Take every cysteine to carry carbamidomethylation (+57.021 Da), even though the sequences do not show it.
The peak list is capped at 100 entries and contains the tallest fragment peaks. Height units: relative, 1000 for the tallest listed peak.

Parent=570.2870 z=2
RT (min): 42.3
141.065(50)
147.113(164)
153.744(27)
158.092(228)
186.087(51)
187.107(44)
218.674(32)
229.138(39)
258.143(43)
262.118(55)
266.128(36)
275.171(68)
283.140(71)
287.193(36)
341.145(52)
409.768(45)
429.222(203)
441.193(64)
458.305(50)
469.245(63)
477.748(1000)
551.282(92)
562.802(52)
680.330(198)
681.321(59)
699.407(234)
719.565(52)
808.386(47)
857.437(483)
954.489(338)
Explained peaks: y(8)++ (477.748), y(7) (857.437), y(8) (954.489), a(2) (158.092), y(7)++ (429.222), PPDQIE internal (680.330), y(1) (147.113), PPDQI internal (551.282), b(3) (283.140), y(2) (275.171), PDQ internal (341.145), b(2) (186.087), y(2)-NH3 (258.143)
Ranking:
1. NAPPDQIEQK - 90%
Elemental formula: C48H78N14O18
Precursor mass error: -2.1 ppm
Matched intensity: 75%
Backbone bonds with an ion: 4 of 9
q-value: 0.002
From protein: Sulfonate ABC transporter ATP-binding protein (B9G79_05565, A0A1Z3N6H6)
Protein positions: 108-117
Protein's organism: Bdellovibrio bacteriovorus

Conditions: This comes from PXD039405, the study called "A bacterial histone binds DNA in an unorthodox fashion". Sample details: organism: Bdellovibrio bacteriovorus; material: cells; extract: whole cell extract; method: Q Exactive, HCD, 120 min gradient. Cleavage enzyme: trypsin. Fragmented by HCD.